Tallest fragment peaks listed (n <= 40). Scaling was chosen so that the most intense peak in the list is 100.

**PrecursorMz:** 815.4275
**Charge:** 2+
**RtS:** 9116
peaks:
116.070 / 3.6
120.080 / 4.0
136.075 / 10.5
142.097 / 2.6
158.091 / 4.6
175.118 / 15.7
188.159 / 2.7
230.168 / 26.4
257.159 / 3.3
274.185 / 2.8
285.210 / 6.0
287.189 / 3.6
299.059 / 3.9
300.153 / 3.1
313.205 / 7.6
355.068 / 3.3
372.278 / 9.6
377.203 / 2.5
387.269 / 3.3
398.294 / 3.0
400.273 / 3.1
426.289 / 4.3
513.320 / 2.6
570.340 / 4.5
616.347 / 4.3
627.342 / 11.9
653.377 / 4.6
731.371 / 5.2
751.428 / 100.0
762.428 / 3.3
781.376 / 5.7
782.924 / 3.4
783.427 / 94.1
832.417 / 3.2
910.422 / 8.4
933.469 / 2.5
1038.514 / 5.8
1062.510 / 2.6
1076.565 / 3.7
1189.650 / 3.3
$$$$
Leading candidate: (+229.16)-M(+15.99)ISGM(+15.99)YLGEIVR [fairly confident, 90%]
Modified residues: a TMT 6/10/11-plex tag on the N-terminus, oxidation on M1 and oxidation on M5 | Elemental formula: C68[13C]4H121N16[15N]O21S2 | Calculated mass: 1628.8469 Da | Mass error: -4.0 ppm | Share of listed intensity explained: 47% | Bonds covered: 5 of 11 | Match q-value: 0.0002 | Observed mass: 1628.840 Da | Order taken from the database: I2-M5, Y6-E9
Marked peaks: imm(Y) at 136.075 | y(1)-NH3 at 158.091 | y(1) at 175.118 | intact tag at 230.168 | y(2)-NH3 at 257.159 | y(2) at 274.185 | b(1) at 377.203 | y(3) at 387.269 | b(2)-CH4SO at 426.289 | b(3)-CH4SO at 513.320 | b(4)-CH4SO at 570.340 | b(5) at 781.376 | precursor-CH4SO++ at 783.427 | y(10)-CH4SO at 1076.565 | y(11)-CH4SO at 1189.650

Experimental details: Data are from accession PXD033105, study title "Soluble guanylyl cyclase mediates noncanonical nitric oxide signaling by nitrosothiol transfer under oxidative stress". The study covers Mus musculus and Rattus norvegicus. Cleavage enzyme: trypsin. Run on Q Exactive HF.